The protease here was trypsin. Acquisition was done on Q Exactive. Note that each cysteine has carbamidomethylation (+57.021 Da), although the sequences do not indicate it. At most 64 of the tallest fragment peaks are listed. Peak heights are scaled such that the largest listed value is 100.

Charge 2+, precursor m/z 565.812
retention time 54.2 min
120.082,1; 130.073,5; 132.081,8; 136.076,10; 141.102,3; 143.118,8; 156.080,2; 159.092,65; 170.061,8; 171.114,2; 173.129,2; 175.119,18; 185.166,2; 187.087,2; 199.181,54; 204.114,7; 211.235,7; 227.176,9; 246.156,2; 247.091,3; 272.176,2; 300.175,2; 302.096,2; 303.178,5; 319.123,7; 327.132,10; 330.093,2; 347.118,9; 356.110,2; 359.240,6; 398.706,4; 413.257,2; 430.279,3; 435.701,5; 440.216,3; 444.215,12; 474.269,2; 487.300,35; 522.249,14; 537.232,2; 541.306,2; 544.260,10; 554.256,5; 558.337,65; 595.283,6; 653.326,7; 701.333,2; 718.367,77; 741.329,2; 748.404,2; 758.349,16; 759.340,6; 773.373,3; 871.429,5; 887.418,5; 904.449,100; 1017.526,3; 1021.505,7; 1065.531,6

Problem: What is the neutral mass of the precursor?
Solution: By the relation M = (m/z − 1.00728) × 2, M is 1129.609 Da.

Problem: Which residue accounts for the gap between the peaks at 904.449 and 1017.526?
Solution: The interval measures 113.077 and matches leucine or isoleucine (L/I), residue mass 113.084.

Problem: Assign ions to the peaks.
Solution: {"904.449": "y8", "718.367": "y7", "558.337": "y6", "159.092": "immonium W", "199.181": "a2", "487.300": "y5", "175.119": "y1", "444.215": "y8-NH3++", "347.118": "internal WC", "227.176": "b2", "319.123": "internal WC-CO", "359.240": "y3", "887.418": "y8-NH3", "430.279": "y4", "1017.526": "y9", "246.156": "y2", "413.257": "b3", "541.306": "y6-NH3"}

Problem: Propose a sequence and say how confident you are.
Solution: LIWCAGALAR (99%)

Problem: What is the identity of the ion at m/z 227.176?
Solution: Peak at m/z 227.176, assigned b2: the first 2 residues (LI), charge 1+.